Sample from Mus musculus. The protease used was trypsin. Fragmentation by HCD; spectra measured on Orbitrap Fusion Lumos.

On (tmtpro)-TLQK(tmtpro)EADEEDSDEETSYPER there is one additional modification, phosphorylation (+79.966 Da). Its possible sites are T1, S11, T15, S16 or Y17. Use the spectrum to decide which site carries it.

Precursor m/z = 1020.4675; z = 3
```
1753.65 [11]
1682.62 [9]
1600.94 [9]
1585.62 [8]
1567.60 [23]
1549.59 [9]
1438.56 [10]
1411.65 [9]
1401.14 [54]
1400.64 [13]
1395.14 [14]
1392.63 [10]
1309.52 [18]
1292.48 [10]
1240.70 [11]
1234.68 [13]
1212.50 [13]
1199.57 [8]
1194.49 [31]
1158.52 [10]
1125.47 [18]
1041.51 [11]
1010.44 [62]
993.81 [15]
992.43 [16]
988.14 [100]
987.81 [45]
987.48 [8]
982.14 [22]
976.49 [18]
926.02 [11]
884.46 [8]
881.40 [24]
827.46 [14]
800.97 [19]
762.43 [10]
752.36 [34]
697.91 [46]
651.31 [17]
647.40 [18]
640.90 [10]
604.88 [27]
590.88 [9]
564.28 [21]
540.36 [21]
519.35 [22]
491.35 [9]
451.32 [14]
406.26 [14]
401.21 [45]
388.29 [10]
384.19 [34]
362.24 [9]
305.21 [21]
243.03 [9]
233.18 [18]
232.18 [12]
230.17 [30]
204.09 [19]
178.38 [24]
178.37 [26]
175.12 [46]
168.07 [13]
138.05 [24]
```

The modification must be on S11, not on T15, to fit y6 at 752.36, y7 at 881.40 and y8 at 1010.44. When tested against y6 at 752.36, y7 at 881.40 and y8 at 1010.44, the placement at S11 holds and the placement at S16 does not. A modification at S11 accounts for y6 at 752.36, y7 at 881.40 and y8 at 1010.44, whereas one at Y17 does not. The modification resides on S11; written in full, (tmtpro)-TLQK(tmtpro)EADEEDS(ph)DEETSYPER.

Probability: 99%
Labelled peaks: precursor-H3PO4^3+ isotope at 988.14, y8 at 1010.44, y1 at 175.12, b7^2+ at 697.91, precursor-H3PO4^3+ at 987.81, y3 at 401.21, y3-NH3 at 384.19, y6 at 752.36, y10-H3PO4 at 1194.49, b5^2+ at 604.88, y7 at 881.40, y13-H3PO4 at 1567.60, b2 at 519.35, cleaved tag at 305.21, b4^2+ at 540.36, y4 at 564.28, y9 at 1125.47, b12-H3PO4^2+ at 976.49, b3 at 647.40, y11-H3PO4 at 1309.52, y5 at 651.31, y8-H2O at 992.43, b1 at 406.26, y15-H3PO4 at 1753.65, y10 at 1292.48, y12-H3PO4 at 1438.56, b8^2+ at 762.43, y14-H3PO4 at 1682.62, a2 at 491.35, b10^2+ at 884.46, b16-H3PO4^2+ at 1199.57